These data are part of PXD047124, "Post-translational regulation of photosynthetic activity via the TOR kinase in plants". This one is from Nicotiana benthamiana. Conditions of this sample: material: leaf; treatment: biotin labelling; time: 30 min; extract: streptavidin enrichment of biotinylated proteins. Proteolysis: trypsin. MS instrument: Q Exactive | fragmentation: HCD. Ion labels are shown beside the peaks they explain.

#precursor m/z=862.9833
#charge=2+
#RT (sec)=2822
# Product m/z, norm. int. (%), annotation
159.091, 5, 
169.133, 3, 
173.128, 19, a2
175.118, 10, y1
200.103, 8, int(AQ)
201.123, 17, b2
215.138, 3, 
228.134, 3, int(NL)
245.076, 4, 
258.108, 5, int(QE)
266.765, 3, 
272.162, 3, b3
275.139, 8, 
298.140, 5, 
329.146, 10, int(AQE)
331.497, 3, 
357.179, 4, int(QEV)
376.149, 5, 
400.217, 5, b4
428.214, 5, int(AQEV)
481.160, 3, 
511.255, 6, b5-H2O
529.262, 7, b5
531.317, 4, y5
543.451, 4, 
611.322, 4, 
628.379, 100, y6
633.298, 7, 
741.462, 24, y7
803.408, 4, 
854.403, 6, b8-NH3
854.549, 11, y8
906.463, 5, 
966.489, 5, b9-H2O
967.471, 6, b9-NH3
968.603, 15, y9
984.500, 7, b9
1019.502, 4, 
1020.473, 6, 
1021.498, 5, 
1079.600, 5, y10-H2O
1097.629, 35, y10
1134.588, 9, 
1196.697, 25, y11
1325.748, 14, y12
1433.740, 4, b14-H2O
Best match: SIAQEVENLIPSGLVR - secure
Elemental formula: C75H129N21O25 | Intensity explained: 80% | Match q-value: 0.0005 | Specificity: one end was not made by the enzyme | Residues the ladder does not order: S1-I2, S12-V15